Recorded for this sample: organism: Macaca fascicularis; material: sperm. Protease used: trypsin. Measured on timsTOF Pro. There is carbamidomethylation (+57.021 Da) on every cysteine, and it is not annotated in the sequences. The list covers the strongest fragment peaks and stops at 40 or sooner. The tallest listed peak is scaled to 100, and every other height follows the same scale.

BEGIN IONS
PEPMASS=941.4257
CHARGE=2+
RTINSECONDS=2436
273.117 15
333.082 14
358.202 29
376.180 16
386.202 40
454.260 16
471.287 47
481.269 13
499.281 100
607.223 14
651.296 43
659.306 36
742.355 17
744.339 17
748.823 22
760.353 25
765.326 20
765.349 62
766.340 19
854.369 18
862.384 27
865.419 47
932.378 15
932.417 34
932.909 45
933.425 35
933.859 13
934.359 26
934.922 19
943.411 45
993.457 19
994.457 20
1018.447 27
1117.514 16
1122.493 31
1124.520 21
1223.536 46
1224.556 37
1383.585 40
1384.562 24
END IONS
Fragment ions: [(376.180, "y3 +NDK"), (651.296, "y5 +FQ"), (765.349, "y6 +N"), (993.457, "y8 +EV"), (1122.493, "y9 +E"), (1223.536, "y10 +T"), (1383.585, "y11 +C"), (748.823, "y12²⁺ +L"), (862.384, "y14²⁺ +NL"), (273.117, "b3 +SAN"), (386.202, "b4 +L"), (499.281, "b5 +L"), (659.306, "b6 +C"), (760.353, "b7 +T"), (1018.447, "b9 +EE"), (1117.514, "b10 +V"), (481.269, "b5-H2O"), (742.355, "b7-H2O"), (471.287, "a5"), (932.417, "prec-H2O²⁺"), (932.909, "prec-NH3²⁺"), (994.457, "y8+i")]
Candidate peptides:
* SANLLCTEEVNFQNDK (confidence 99%)
Mods: only the fixed ones
Elemental formula: C78H124N22O30S
Theoretical neutral mass: 1880.8574 Da
Share of listed intensity explained: 63%
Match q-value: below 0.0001
Order taken from the database: S1-A2, F12-Q13, N14-K16